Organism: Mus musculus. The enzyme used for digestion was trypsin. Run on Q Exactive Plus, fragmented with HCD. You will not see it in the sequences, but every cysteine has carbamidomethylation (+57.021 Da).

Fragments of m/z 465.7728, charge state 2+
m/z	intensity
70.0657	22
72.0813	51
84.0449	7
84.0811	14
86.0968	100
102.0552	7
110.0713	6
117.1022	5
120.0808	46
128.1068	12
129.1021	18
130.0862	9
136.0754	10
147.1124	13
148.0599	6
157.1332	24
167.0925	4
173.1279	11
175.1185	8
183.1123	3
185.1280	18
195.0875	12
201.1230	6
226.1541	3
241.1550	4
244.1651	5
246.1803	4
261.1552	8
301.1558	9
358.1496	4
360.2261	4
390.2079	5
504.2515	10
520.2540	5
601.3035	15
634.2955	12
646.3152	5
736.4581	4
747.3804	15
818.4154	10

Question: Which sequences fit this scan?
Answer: GHYITIVK
Match probability: 95%
Close rivals: none close

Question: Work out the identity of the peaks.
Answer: 86.0968: imm(L/I); 72.0813: imm(V); 129.1021: y1-H2O; 84.0811: imm(K-NH3); 147.1124: y1; 195.0875: b2; 136.0754: imm(Y); 130.0862: y1-NH3; 110.0713: imm(H); 246.1803: y2; 167.0925: a2; 358.1496: b3; 736.4581: y6

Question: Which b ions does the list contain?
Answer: b2 and b3.